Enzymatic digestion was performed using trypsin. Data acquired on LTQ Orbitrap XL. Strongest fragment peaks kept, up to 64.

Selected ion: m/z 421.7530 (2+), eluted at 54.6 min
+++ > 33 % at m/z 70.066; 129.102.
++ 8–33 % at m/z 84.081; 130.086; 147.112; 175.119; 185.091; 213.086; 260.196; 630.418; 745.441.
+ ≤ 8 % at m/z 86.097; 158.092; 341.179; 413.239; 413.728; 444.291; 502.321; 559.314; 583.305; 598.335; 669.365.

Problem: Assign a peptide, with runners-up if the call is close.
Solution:
#1 PDKIEIK (99%)

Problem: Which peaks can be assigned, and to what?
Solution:
70.066: imm P
84.081: imm K-NH3
86.097: imm L/I
129.102: y1-H2O+
130.086: y1-NH3+
147.112: y1+
185.091: a2+
213.086: b2+
260.196: y2+
341.179: b3+
413.239: precursor-NH3++
502.321: y4+
583.305: b5+
630.418: y5+
745.441: y6+

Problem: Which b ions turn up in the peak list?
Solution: b2, b3 and b5.

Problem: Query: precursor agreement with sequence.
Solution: The calculated m/z equals 421.7527; accordingly, the error equals +0.6 ppm.